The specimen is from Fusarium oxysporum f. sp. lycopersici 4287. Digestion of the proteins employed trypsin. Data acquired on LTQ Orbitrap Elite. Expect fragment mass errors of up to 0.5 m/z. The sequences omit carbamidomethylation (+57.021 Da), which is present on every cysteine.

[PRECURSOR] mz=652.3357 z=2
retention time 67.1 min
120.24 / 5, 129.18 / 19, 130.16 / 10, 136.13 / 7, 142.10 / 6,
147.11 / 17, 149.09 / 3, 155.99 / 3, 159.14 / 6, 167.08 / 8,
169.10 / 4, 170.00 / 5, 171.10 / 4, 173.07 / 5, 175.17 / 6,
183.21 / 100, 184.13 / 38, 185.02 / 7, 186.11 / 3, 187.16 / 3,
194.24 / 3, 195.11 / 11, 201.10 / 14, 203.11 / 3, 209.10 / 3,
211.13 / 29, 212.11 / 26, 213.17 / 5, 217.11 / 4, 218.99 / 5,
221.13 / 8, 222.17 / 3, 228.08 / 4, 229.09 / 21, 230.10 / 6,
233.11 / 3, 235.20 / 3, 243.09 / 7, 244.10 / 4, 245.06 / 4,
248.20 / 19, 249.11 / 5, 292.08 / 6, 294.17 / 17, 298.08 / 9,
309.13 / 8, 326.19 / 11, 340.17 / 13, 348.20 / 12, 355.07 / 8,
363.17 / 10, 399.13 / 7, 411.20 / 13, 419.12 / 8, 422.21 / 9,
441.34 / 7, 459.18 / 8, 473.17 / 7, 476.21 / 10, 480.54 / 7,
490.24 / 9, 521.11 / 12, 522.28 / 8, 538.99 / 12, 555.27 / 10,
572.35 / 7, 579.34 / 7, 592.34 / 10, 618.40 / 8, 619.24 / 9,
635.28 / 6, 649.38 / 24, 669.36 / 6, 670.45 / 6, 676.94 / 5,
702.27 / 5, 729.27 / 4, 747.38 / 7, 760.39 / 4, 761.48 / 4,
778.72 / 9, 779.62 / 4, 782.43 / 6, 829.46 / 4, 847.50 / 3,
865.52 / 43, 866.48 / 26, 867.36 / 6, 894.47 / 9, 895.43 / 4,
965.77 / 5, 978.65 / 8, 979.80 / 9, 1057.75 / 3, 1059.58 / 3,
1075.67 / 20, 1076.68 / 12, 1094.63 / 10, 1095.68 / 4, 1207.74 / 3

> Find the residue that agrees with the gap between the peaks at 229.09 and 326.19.
For a gap of 97.10, the match is proline (P), with residue mass 97.05.

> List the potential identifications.
NNPISEGANLFK
Chance of being right: 99%

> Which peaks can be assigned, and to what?
129.18: y1-H2O, 147.11: y1, 201.10: a2, 211.13: b2-H2O, 229.09: b2, 294.17: y2, 298.08: a3, 309.13: b3-NH3, 326.19: b3, 411.20: a4, 422.21: b4-NH3, 490.24: y9 2+, 592.34: y5, 649.38: y6, 760.39: y7-H2O, 761.48: y7-NH3, 847.50: y8-H2O, 865.52: y8, 866.48: y8 M+1, 978.65: y9, 1075.67: y10, 1076.68: y10 M+1

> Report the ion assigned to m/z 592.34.
At m/z 592.34: y5, corresponding to the last 5 residues (ANLFK), charge 1+.